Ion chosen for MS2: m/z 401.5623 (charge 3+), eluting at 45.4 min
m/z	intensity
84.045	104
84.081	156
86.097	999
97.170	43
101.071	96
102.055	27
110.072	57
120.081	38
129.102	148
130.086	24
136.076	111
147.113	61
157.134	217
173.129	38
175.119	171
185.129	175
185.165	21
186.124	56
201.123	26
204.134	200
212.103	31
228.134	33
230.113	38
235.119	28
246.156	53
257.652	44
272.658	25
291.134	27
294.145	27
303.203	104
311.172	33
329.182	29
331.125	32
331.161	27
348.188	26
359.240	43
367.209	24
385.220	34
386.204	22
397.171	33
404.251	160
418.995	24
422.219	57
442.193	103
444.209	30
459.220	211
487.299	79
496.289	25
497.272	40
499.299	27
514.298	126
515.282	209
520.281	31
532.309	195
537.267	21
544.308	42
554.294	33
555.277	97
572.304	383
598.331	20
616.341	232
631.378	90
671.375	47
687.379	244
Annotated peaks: 84.045 = immonium Q-NH3; 84.081 = immonium K-NH3; 86.097 = immonium L/I; 101.071 = immonium Q; 129.102 = y1-H2O; 130.086 = y1-NH3; 147.113 = y1; 173.129 = internal TV-CO; 186.124 = y2-H2O; 201.123 = internal TV; 204.134 = y2; 228.134 = internal VQ; 230.113 = b4++; 257.652 = y5-H2O++; 303.203 = y3; 311.172 = internal VQT-H2O; 329.182 = internal VQT; 331.125 = internal SDQ; 331.161 = b3; 386.204 = internal QTVG; 404.251 = y4; 442.193 = b4-NH3; 444.209 = internal SDQL; 459.220 = b4; 514.298 = y5-H2O; 515.282 = y5-NH3; 532.309 = y5; 544.308 = a5; 554.294 = b5-H2O; 555.277 = b5-NH3; 572.304 = b5; 631.378 = y6; 671.375 = b6
Putative peptide: KSDQLVQTVGK
Chance of being right: 0.99
Alternative assignments: none close
Mods: none | Theoretical neutral mass: 1201.6667 Da | Precursor mass error: -1.3 ppm | Matched intensity: 67% | Bonds covered: 8 of 10 | Precursor neutral mass: 1201.665 Da | Residues the ladder does not order: K1-D3
Likely co-fragmented peptide: IAEQLAR, charge 2, m/z 400.73; its peaks: 175.119 = y1; 185.129 = b2; 246.156 = y2; 359.240 = y3; 487.299 = y4; 616.341 = y5; 687.379 = y6

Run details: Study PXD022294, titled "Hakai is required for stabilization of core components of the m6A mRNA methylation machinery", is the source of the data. Species: Drosophila melanogaster. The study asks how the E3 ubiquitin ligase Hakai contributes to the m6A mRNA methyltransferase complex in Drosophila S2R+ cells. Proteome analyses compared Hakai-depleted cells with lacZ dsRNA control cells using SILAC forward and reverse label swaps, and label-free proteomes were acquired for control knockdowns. Sample conditions: strain: S2R+; material: cells; genotype: control knockdown (lacZ dsRNA). Proteins were subjected to digestion with trypsin. Spectra from Q Exactive Plus, fragmentation method HCD.